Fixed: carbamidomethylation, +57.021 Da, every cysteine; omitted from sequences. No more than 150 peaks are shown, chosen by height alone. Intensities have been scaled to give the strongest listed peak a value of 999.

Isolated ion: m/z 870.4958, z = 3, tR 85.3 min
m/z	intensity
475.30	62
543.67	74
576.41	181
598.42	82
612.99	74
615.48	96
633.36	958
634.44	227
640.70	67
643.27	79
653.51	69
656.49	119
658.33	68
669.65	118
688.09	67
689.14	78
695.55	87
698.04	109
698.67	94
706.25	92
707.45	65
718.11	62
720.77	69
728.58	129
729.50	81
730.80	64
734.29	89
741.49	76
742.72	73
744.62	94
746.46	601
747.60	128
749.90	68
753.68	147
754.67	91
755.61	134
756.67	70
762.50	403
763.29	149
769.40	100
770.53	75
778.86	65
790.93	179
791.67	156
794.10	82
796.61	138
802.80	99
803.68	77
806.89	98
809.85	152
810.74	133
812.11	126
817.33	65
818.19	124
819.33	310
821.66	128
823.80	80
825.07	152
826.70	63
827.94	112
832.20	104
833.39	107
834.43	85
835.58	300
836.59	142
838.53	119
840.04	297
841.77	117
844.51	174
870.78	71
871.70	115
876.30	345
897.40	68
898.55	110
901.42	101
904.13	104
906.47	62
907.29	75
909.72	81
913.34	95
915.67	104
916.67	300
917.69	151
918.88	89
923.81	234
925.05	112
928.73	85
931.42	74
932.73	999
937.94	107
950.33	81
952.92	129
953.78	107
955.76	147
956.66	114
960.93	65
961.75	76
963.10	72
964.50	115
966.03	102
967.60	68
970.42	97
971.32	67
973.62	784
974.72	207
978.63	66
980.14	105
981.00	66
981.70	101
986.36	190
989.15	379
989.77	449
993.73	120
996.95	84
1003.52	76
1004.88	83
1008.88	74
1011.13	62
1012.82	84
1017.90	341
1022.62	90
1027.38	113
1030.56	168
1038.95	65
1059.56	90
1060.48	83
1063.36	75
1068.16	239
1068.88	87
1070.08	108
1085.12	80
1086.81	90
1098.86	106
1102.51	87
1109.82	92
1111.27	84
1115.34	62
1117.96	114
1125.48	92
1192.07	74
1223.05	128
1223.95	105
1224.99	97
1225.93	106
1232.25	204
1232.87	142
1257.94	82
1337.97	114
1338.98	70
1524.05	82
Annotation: 475.30 [y4], 576.41 [y5], 633.36 [y6], 746.46 [y7], 916.67 [y9], 973.62 [y10], 1086.81 [y11], 981.70 [b9], 1109.82 [b10], 1337.97 [b12], 669.65 [b12++], 698.04 [b13++], 762.50 [b14++], 819.33 [b15++], 876.30 [b17++], 932.73 [b18++], 989.15 [b19++], 1017.90 [b20++], 1068.16 [b21++], 1125.48 [b22++], 1232.25 [b24++], 898.55 [y9-H2O], 634.44 [y6 M+1], 747.60 [y7 M+1], 917.69 [y9 M+1], 974.72 [y10 M+1], 1338.98 [b12 M+1]
Best match: ATEILNLLLKDLGEIGGIIGTNDVK (confidence 0.99)
Modifications: none
Explained intensity: 38%
Stretches of unproven order: A1-L9, D11-L12, D23-V24

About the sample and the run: Organisms in this study: Mus musculus and Rattus norvegicus. Proteins were subjected to digestion with trypsin. MS2 resolution: low (0.5 m/z tolerance).